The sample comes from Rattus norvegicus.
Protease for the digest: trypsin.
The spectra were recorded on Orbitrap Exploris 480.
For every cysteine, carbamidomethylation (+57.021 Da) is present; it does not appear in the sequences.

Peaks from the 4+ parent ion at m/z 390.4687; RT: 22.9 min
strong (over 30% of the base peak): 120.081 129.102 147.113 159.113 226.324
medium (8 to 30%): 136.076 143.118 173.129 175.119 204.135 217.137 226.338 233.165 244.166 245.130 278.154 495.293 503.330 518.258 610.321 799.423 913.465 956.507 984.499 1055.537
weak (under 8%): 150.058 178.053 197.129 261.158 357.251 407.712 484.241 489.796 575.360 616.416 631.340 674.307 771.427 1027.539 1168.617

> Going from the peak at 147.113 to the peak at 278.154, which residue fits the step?
Spacing 131.041 -> methionine (M), residue mass 131.040.

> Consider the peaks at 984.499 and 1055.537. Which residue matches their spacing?
Taking the difference yields 71.038, in agreement with alanine (A), residue mass 71.037.

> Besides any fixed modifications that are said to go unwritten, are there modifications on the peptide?
No modifications to list.

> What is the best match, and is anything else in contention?
FRKETHNAAIIMK
Assignment confidence: 99%
Close rivals: none in contention

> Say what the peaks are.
[(147.113, "y1"), (278.154, "y2"), (575.360, "y5"), (799.423, "b6"), (913.465, "b7"), (984.499, "b8"), (1055.537, "b9"), (1168.617, "b10"), (129.102, "y1-H2O"), (484.241, "b8-NH3++"), (771.427, "a6"), (956.507, "a8"), (1027.539, "a9"), (120.081, "imm. F")]

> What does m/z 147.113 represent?
m/z 147.113 = y1; the last residue (K), charge 1+.

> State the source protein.
Glia maturation factor beta (Gmfb, Q63228), residues 23 to 35.